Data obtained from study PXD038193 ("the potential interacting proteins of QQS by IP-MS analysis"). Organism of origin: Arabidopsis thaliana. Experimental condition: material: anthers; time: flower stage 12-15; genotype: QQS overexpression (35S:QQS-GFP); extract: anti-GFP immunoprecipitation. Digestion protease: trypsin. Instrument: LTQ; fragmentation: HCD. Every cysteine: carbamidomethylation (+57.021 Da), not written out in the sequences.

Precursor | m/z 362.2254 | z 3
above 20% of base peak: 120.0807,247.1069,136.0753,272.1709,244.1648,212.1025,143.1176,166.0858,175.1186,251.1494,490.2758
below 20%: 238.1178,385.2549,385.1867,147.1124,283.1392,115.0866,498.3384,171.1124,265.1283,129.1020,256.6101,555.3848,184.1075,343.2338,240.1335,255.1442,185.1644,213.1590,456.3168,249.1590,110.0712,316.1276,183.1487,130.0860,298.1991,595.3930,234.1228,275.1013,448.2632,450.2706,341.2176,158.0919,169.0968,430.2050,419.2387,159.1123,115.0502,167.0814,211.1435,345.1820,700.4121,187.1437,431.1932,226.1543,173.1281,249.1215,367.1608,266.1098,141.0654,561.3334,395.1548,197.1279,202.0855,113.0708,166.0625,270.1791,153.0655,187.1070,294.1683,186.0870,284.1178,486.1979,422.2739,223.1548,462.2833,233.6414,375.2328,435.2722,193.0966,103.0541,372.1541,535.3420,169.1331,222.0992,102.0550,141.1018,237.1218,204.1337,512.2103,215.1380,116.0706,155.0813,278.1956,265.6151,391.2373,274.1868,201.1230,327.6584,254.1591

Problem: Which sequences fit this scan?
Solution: LHPAAPLIPR (0.99)

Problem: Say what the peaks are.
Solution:
ion	m/z
y1	175.12
y2	272.17
y3	385.25
y4	498.34
y5	595.39
y5^2+	298.20
b2	251.15
b4	419.24
b5	490.28
b6^2+	294.17
b7	700.41
y1-NH3	158.09
y2-H2O	254.16
y2-NH3	255.14
a2	223.15
a5	462.28
immonium H	110.07

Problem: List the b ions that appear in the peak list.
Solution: b2, b4, b5, b6 and b7.